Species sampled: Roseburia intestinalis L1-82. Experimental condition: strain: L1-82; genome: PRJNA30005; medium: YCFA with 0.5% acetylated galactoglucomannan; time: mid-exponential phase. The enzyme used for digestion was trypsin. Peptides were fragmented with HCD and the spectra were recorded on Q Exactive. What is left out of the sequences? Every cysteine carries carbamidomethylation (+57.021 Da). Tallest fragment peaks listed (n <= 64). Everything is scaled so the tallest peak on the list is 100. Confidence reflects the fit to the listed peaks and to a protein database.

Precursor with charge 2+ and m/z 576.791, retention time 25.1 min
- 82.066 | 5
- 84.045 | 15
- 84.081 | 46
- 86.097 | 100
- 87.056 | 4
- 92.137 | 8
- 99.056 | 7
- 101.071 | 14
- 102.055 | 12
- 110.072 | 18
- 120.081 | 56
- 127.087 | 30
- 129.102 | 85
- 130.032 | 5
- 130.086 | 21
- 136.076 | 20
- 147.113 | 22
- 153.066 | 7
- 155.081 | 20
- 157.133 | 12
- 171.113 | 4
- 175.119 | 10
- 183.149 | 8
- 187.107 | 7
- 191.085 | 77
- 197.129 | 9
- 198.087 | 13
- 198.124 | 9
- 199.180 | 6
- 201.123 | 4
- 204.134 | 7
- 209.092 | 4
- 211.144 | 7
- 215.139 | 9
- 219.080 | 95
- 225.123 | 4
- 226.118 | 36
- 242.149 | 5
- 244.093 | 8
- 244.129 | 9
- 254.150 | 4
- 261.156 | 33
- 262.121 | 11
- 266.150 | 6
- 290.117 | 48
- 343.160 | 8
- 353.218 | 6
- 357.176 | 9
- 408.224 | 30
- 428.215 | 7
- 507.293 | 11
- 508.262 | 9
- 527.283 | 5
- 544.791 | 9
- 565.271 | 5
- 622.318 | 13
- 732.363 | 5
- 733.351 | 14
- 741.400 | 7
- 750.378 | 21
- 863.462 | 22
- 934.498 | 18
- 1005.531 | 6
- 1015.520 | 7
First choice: M[Oxidation]AAIQDVFNK
Confidence in the match: secure
Modifications: oxidation on M1
Molecular formula: C50H81N13O16S
Explained intensity: 76%
Bond coverage: 9 of 9
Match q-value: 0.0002
From protein: Putative ACR, COG1399 (RIL182_03079, C7GEW9)
Protein's organism: Roseburia intestinalis
Observed mass: 1151.567 Da
Peaks accounted for:
147.113 y1
261.156 y2
408.224 y3
507.293 y4
622.318 y5
750.378 y6
863.462 y7
934.498 y8
1005.531 y9
219.080 b2
290.117 b3
129.102 y1-H2O
130.086 y1-NH3
244.129 y2-NH3
732.363 y6-H2O
733.351 y6-NH3
155.081 b2-CH4SO
226.118 b3-CH4SO
191.085 a2
262.121 a3
544.791 prec-CH4SO 2+
242.149 int(IQ)
244.093 int(QD)
343.160 int(QDV)
357.176 int(IQD)
428.215 int(AIQD)
84.045 Imm-Q-NH3
84.081 Imm-K-NH3
86.097 Imm-L/I
87.056 Imm-N
101.071 Imm-Q
120.081 Imm-F